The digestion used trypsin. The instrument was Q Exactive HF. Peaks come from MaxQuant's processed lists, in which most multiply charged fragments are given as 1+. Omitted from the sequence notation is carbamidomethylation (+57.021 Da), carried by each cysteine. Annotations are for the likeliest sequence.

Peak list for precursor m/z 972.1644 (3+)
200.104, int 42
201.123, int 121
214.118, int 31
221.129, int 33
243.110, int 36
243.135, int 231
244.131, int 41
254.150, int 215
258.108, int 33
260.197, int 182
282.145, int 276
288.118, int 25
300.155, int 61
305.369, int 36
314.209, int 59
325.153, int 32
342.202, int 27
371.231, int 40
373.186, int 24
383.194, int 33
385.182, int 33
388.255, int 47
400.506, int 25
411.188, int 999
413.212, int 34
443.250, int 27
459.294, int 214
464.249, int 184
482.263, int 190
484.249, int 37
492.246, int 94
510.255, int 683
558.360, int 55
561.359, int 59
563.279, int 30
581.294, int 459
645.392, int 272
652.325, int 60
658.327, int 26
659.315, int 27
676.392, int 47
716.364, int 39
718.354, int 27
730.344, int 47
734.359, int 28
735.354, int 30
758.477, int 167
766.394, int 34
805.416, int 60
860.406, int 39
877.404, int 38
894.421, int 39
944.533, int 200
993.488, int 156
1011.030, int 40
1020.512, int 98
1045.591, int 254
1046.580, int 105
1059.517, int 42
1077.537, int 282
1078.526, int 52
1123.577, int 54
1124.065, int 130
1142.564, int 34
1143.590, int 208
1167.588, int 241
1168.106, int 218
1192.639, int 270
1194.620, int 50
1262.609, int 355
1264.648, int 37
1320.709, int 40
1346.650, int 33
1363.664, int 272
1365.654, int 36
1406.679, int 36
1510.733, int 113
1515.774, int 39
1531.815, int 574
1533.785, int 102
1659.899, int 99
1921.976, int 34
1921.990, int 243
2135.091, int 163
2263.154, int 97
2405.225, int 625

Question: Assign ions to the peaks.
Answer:
* 260.197 = y2
* 388.255 = y3
* 459.294 = y4
* 558.360 = y5
* 645.392 = y6
* 758.477 = y7
* 944.533 = y9
* 1045.591 = y10
* 1192.639 = y11
* 1320.709 = y13
* 1531.815 = y15
* 766.394 = y15^2
* 1659.899 = y16
* 1921.990 = y18
* 1011.030 = y19^2
* 2135.091 = y20
* 2263.154 = y21
* 1167.588 = y22^2
* 2405.225 = y23
* 282.145 = b3
* 411.188 = b4
* 510.255 = b5
* 581.294 = b6
* 652.325 = b7
* 894.421 = b9
* 993.488 = b10
* 371.231 = y3-NH3
* 1123.577 = y21-NH3^2
* 1194.620 = y23-NH3^2
* 492.246 = b5-H2O
* 563.279 = b6-H2O
* 877.404 = b9-NH3
* 1365.654 = b13-H2O
* 254.150 = a3
* 383.194 = a4
* 200.104 = internal AQ
* 201.123 = internal IS
* 214.118 = internal NV
* 243.110 = internal QN
* 243.135 = internal LE
* 288.118 = internal TGE
* 300.155 = internal GLE
* 342.202 = internal LEV
* 385.182 = internal AAQN
* 413.212 = internal AQNV

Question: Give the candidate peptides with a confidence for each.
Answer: [Gln->pyro-Glu]-QGLEVAAQNVFDKPNGAFTGEISVAQLK
Posterior probability: 90%
Could also be: none

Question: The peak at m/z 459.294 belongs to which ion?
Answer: Peak at m/z 459.294, assigned y4: the last 4 residues (AQLK), charge 1+.

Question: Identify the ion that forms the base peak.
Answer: m/z 411.188 is assigned as b4, that is, the first 4 residues (QGLE), charge 1+.